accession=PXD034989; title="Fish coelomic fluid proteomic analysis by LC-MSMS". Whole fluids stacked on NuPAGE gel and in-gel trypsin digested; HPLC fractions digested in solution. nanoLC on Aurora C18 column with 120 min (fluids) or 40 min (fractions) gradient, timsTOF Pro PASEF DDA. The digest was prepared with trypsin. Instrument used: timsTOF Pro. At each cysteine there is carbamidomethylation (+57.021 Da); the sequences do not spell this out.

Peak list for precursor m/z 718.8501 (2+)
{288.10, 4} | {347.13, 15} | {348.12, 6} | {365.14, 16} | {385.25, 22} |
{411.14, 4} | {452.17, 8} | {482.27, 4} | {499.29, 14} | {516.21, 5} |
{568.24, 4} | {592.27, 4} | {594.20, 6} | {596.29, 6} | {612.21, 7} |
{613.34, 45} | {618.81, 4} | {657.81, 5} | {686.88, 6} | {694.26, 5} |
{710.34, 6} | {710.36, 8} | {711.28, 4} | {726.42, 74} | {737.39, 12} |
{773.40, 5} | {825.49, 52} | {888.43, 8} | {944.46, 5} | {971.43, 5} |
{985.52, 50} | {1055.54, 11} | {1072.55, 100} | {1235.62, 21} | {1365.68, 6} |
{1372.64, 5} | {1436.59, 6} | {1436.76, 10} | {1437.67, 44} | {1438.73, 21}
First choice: NSYSCVINNPIR (95%)
Modifications: only the fixed ones
Chemical formula: C60H97N19O20S
Monoisotopic mass: 1435.6878 Da
Precursor mass error: -1.5 ppm
Intensity explained: 72%
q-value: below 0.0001
Precursor neutral mass: 1435.686 Da
Stretches of unproven order: N1-S2, P10-R12
Annotated peaks:
ion	m/z
b3-H2O	347.13
b3-NH3	348.12
b3	365.14
y3	385.25
b4	452.17
y4-NH3	482.27
y4	499.29
b5-H2O	594.20
b5	612.21
y5	613.34
b6-NH3	694.26
precursor-NH3++	710.34
b6	711.28
y6	726.42
y7	825.49
y8	985.52
y9-NH3	1055.54
y9	1072.55
y10	1235.62